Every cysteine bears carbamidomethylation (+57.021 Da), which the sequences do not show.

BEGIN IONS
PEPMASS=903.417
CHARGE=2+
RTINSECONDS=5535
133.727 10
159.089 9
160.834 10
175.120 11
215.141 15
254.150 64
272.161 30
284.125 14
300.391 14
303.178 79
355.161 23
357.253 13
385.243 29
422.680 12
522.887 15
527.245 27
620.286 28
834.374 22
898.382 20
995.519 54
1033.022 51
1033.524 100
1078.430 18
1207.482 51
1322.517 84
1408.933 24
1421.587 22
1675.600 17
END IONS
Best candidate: ASLLVDEEDVDAMDQR
Estimated probability: 0.99
Monoisotopic mass: 1804.8149 Da
Matched intensity: 51%
Protein: Nuclear pore complex protein Nup98-Nup96 (Nup98, Q6PFD9)
Location: 996-1011
Taxon: Mus musculus
Observed mass: 1804.819 Da
Marked peaks:
mz,ion
1322.52,y(11)
303.18,y(2)
254.15,b(3)-H2O
1207.48,y(10)
272.16,b(3)
385.24,b(4)
620.29,y(5)
1421.59,y(12)
834.37,y(7)
1078.43,y(9)
175.12,y(1)

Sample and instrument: The specimen is from Mus musculus. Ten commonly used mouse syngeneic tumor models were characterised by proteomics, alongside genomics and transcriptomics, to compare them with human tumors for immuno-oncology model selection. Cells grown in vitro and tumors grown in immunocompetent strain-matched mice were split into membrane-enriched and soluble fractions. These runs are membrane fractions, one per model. Experimental condition: strain: EMT6; tumor type: breast cancer; extract: membrane-enriched fraction. The digestion used trypsin. Spectra were acquired by HCD fragmentation; the instrument was Q Exactive.